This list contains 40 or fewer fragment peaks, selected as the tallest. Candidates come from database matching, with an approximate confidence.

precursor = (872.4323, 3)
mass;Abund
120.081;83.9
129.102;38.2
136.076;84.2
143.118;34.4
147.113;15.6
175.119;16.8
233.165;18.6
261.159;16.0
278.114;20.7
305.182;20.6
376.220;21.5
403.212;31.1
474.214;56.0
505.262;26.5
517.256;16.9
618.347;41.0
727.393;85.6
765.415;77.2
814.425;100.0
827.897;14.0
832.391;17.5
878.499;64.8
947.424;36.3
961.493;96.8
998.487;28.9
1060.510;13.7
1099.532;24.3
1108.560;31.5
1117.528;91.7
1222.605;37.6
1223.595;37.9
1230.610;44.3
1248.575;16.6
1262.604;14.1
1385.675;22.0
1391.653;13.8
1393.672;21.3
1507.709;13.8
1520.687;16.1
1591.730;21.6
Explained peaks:
175.119	y1 +R
403.212	y3 +PM
517.256	y4 +N
727.393	y6 +PL
814.425	y7 +S
961.493	y8 +F
1108.560	y9 +F
1222.605	y10 +N
1385.675	y11 +Y
1117.528	b10
1230.610	b11 +I
1393.672	b12 +Y
1507.709	b13 +N
827.897	b14++ +F
143.118	a2
278.114	internal-YN
120.081	imm(F)
136.076	imm(Y)
First choice: GLPYRATENDIYNFFSPLNPMR
Confidence: fairly confident
Modified residues: none
Calculated mass: 2614.2638 Da
Intensity explained: 57%
Bond coverage: 10 of 21
Organism: Homo sapiens
Precursor neutral mass: 2614.275 Da
Order taken from the database: G1-D10, P17-L18, P20-M21
Probable co-eluting peptide: ADLEAQRDVTYEEAKQFAEENGLLFLEASAK [z=4] - y1 147.113, y3 305.182, y4 376.220, y5 505.262, y6 618.347, y7 765.415, y8 878.499, b9 998.487, b10 1099.532, b11 1262.604, b12 1391.653, b13 1520.687, b14 1591.730

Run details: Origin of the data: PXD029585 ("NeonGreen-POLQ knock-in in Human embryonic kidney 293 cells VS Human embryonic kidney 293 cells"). The material is from Homo sapiens. Experimental condition: strain: HEK-293T; material: nuclear extract; extract: mNeonGreen-Trap immunoprecipitation. Cleavage enzyme: trypsin. Tandem mass spectra were obtained on Orbitrap Exploris 480 by means of HCD fragmentation.